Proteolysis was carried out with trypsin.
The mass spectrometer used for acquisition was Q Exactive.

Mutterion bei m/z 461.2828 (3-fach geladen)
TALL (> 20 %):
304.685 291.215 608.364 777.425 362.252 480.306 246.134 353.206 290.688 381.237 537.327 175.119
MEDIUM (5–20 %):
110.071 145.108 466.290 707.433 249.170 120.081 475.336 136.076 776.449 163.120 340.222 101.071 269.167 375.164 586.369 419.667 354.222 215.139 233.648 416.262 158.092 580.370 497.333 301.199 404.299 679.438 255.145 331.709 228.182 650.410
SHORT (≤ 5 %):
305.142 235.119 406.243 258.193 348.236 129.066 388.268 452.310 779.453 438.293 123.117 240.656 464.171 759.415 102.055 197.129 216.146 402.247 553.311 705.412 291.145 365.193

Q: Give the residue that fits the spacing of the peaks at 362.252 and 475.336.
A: The distance between the peaks is 113.084, which fits the residue mass of leucine or isoleucine (L/I), 113.084.

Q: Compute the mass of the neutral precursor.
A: In daltons, 1380.827, from (m/z − 1.00728) × 3.

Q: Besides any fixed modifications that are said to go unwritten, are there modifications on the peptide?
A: Affirmative: an iTRAQ 4-plex tag on the N-terminus and an iTRAQ 4-plex tag on K10.

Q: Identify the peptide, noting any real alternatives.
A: (+144.10)-AHIALEQIAK(+144.10) (prob. 0.99)

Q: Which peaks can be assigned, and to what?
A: 101.07 = Q immonium; 102.06 = E immonium; 110.07 = H immonium; 145.11 = cleaved tag; 216.15 = b1; 233.65 = b3^2+; 269.17 = b4^2+; 291.22 = y1; 353.21 = b2; 362.25 = y2; 438.29 = a3; 466.29 = b3; 475.34 = y3; 537.33 = b4; 586.37 = y4-NH3; 650.41 = b5; 779.45 = b6

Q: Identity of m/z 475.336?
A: Peak m/z 475.336 -> y3: the last 3 residues (IAK), charge 1+.

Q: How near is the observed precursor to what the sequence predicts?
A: m/z calculated: 461.2850. Resulting error: -4.8 ppm.

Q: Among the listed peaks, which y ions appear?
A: y1, y2 and y3.

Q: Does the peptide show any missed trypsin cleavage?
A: Count: 0.